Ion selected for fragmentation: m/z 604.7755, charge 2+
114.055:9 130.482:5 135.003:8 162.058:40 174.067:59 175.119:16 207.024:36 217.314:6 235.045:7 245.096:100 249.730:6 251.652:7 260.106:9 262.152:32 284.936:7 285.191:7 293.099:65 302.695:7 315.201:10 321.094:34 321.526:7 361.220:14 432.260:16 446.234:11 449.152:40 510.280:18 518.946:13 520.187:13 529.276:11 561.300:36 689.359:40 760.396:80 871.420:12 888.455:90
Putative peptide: [+42.0106]-MM[+15.9949]QAQEAVSR
Assignment confidence: about even, 60%
Close rivals: [+42.0106]-M[+15.9949]MQAQEAVSR (less likely, 35%)
Same sequence; the site is what is uncertain.
Matched peaks (best match): 175.12 y1; 262.15 y2; 293.10 a2; 321.09 b2; 361.22 y3; 432.26 y4; 449.15 b3; 520.19 b4; 561.30 y5; 689.36 y6; 760.40 y7; 871.42 y8-NH3; 888.46 y8

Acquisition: Sampled organism(s): Homo sapiens. The peptides result from digestion with trypsin. These are HCD spectra.